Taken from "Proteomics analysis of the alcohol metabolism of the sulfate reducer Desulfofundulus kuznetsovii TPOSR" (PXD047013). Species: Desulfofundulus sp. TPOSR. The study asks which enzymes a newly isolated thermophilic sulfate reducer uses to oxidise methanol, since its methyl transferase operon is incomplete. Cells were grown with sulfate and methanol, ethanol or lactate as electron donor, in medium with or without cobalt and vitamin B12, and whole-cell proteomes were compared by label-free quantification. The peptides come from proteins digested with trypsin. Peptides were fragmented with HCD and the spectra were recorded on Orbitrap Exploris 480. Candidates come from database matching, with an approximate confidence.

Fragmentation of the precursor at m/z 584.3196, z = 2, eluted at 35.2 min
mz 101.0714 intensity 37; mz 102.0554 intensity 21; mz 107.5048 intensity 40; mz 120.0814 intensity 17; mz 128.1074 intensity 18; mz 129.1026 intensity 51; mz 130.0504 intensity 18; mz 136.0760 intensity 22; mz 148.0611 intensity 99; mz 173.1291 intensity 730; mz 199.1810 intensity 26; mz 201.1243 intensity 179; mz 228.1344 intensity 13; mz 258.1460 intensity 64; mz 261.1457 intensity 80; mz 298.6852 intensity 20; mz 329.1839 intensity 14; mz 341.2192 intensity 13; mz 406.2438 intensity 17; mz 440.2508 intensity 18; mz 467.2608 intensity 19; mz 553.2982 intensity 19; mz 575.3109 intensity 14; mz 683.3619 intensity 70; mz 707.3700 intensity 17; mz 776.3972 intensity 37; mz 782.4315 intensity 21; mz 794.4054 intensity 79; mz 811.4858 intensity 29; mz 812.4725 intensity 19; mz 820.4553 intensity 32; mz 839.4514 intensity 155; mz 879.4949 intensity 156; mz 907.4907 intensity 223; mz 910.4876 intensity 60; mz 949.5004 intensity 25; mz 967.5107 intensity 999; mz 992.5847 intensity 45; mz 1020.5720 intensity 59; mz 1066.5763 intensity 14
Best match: no peptide assigned